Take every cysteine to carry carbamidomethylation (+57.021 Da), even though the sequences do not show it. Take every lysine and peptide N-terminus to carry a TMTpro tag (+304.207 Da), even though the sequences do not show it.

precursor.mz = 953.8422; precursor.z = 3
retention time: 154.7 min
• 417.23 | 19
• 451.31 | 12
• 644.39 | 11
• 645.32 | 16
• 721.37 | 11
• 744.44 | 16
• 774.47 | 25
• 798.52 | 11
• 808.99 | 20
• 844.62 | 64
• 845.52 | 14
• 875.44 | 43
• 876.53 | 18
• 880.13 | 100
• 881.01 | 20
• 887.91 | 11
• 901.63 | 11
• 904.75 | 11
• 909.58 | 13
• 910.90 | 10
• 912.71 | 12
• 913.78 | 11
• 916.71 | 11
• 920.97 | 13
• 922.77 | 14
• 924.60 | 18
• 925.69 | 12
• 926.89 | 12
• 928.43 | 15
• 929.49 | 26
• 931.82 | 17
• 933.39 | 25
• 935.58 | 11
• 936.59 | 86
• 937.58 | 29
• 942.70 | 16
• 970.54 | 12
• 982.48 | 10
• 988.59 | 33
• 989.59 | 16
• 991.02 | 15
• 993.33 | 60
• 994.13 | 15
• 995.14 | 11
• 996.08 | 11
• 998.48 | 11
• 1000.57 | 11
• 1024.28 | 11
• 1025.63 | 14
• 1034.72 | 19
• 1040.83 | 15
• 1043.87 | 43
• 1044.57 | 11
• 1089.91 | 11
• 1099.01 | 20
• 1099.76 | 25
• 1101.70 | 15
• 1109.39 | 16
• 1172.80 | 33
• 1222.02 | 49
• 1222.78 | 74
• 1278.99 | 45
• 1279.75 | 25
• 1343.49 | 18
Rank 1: SVTEPLEQVEAEAALLTEEVLER
Match probability: 90%
Monoisotopic mass: 2858.5085 Da
Precursor mass error: -1.3 ppm
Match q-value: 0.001
Protein match: A-kinase anchor protein 12 (AKAP12, Q02952)
Position in protein: 917-939
Termini: one end was not made by the enzyme
Order taken from the database: S1-E4, P5-A11, E19-V20
Marked peaks: {"b14++": 880.13, "b15++": 936.59, "b13++": 844.62, "b16++": 993.33, "b20++": 1222.02, "b21++": 1278.99, "y7": 875.44, "b17++": 1043.87, "y10 or b19++": 1172.80, "y8": 988.59, "y6": 774.47, "b12++": 808.99, "y3": 417.23, "b17-H2O++": 1034.72, "b22++": 1343.49, "y7 13C": 876.53, "y8 13C": 989.59, "y5": 645.32, "b11++": 744.44, "y9": 1101.70, "y8-H2O": 970.54, "b4": 721.37}

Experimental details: The sample analysed here came from Homo sapiens. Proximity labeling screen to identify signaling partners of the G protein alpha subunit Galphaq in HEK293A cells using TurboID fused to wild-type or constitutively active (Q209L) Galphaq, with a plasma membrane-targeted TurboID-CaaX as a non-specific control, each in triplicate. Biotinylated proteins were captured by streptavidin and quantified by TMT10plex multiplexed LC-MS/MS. Conditions of this sample: strain: HEK293A; material: cells; extract: streptavidin pulldown of biotinylated proteins; multiplexed conditions: Galphaq(Q209L)-TurboID, Galphaq(wild type)-TurboID, TurboID-CaaX control. The peptides come from proteins digested with trypsin. Instrument: Orbitrap Fusion, CID. The fragment scans are low resolution (about ±0.5 m/z).